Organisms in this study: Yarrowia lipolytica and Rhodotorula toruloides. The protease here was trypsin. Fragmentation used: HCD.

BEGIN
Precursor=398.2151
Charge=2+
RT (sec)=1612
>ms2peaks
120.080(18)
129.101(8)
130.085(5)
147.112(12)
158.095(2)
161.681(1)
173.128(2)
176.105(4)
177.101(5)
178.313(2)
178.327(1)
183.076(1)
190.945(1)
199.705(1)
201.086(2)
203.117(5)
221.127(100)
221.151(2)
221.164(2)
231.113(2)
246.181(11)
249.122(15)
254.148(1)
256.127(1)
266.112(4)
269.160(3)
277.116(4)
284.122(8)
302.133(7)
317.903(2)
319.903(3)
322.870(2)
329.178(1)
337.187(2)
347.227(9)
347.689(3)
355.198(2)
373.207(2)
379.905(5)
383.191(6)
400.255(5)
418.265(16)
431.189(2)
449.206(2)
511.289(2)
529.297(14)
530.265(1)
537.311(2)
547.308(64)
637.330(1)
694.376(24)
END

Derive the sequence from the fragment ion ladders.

The precursor m/z of 398.2151 at charge 2+ translates to a neutral mass of 794.416 Da.

The y ions, taken from the C-terminus, build up from water plus a proton (19.018):
y1 147.112: +128.094 = K
y2 246.181: +99.069 = V
y3 347.227: +101.046 = T
y4 418.265: +71.038 = A
y5 547.308: +129.043 = E
y6 694.376: +147.068 = F
Remaining mass between the last y ion and MH+: 101.05 = T

Starting from a proton (1.007), the b series reads from the N-terminus:
b2 249.122: +248.115 = maybe F + T; order not shown
b4 449.206: +200.084 = maybe A + E; order not shown
End of the b ladder to MH+ - H2O: 328.21 = a gap (residues unknown)

The peptide comes out as TFEATVK, calculated mass 794.417 Da.

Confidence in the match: 99%
Peak identities: 147.112 (y1), 246.181 (y2), 347.227 (y3), 418.265 (y4), 547.308 (y5), 694.376 (y6), 347.689 (y6++), 249.122 (b2), 449.206 (b4), 129.101 (y1-H2O), 130.085 (y1-NH3), 400.255 (y4-H2O), 529.297 (y5-H2O), 231.113 (b2-H2O), 431.189 (b4-H2O), 221.127 (a2), 183.076 (int(EA-H2O)), 201.086 (int(EA)), 277.116 (int(FE)), 284.122 (int(EAT-H2O)), 302.133 (int(EAT)), 120.080 (imm. F)